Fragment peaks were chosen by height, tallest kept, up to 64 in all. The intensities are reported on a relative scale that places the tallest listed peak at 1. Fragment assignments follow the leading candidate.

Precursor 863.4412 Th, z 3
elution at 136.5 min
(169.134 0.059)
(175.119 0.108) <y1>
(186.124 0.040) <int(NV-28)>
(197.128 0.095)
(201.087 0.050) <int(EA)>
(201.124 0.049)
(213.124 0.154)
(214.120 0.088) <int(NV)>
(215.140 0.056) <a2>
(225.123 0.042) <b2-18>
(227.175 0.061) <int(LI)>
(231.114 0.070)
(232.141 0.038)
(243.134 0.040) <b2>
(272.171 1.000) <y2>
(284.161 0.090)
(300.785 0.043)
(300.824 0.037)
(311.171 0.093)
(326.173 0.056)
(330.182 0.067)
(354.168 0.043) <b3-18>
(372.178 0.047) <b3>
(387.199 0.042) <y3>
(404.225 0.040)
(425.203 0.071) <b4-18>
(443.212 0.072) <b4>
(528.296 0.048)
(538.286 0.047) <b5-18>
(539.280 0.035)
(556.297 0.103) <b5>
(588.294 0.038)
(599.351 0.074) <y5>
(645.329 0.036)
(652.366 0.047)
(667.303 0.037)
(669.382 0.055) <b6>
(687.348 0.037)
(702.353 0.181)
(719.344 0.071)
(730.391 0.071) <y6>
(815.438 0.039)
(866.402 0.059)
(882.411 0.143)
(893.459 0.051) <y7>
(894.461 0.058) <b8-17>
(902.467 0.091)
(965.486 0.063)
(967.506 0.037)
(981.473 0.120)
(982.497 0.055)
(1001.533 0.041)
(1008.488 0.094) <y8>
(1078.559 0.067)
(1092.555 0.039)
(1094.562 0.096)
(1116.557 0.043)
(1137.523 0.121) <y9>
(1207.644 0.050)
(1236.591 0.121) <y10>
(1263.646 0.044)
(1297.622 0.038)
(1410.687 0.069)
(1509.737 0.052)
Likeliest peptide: ELEALIQNLDNVVEDYMLVDPR
Match confidence: probable
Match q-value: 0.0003

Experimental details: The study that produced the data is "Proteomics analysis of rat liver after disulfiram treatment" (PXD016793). The sample analysed here came from Rattus norvegicus. Sample details: strain: Sprague-Dawley; material: liver; treatment: disulfiram; dose: 100 mg/kg body weight; medium: standard diet; time: 12 weeks. Digestion protease: trypsin. Spectra were recorded on Q Exactive using HCD fragmentation.